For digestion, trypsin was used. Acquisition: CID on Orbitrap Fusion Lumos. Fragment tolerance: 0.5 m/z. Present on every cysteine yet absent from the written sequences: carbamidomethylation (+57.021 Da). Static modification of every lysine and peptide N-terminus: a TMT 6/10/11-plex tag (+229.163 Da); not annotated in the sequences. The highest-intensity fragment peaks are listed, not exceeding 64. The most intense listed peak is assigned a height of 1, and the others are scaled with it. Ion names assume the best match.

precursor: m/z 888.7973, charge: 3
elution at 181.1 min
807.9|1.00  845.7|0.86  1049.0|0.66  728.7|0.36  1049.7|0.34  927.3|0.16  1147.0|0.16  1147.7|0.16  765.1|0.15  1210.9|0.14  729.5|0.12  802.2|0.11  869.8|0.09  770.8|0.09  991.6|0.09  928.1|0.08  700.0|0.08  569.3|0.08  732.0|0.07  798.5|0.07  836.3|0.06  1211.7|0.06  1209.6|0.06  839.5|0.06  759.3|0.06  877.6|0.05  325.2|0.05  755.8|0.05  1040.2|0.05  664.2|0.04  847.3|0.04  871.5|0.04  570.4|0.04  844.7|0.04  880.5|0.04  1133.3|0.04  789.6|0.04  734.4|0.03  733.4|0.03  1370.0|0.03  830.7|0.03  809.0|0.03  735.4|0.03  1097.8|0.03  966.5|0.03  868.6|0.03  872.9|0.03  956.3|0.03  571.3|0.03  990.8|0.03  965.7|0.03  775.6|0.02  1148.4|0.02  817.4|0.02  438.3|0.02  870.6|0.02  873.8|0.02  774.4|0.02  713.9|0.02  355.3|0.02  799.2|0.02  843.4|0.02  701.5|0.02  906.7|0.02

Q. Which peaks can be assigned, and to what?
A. y5 569.3; y11 1209.6; b4 734.4; b5 847.3; b10++ 728.7; b13++ 869.8; b16++ 1049.0; b18++ 1147.0; b18+++ 765.1; b19++ 1210.9; b19+++ 807.9; y3-H2O 355.3; y8 or b14++ 927.3

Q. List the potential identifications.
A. {"LYVELHRGEEPGQDQDPVQLL": "99%"}

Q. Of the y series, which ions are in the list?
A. y5 and y11.